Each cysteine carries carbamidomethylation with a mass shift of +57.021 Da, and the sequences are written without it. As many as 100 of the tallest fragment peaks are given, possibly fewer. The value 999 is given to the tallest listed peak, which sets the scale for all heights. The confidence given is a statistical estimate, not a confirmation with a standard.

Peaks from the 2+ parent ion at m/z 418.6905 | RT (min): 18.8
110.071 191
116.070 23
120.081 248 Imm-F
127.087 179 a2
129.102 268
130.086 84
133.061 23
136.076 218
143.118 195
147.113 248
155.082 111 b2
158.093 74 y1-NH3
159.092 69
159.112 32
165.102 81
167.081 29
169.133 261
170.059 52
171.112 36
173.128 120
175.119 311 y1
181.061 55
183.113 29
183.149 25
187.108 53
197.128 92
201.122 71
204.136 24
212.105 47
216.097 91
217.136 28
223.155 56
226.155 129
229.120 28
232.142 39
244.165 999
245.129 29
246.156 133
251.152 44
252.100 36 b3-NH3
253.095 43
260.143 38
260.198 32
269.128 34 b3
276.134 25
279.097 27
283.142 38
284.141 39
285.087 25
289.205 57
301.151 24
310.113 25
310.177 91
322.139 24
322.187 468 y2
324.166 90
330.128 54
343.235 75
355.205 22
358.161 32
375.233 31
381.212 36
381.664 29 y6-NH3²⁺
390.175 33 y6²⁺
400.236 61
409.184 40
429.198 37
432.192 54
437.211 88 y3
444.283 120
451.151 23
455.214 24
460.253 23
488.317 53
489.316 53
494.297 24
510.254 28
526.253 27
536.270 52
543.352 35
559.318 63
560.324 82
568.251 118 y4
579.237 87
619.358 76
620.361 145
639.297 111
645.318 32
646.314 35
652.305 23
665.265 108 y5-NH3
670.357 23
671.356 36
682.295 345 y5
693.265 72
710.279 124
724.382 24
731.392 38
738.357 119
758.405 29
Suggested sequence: GPNMDFR
Estimated probability: 99%
Formula: C35H53N11O11S
Theoretical neutral mass: 835.3647 Da
Precursor error: +2.1 ppm
Backbone bonds with an ion: 6 of 6
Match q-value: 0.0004
Neutral mass: 835.366 Da
Residues whose order the peaks leave open: none
Likely also present: MKGDYDVTVPK, charge 3, m/z 418.21; its peaks: y1 147.113, y2 244.165, b2 260.143, y3 343.235, b4 432.192, y4 444.283, y5 543.352, b6 710.279

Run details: Organism of origin: Bos taurus. Sample details: strain: Holstein; material: rumen epithelium. Protease for the digest: trypsin. Note that the data were acquired on Q Exactive HF with HCD fragmentation.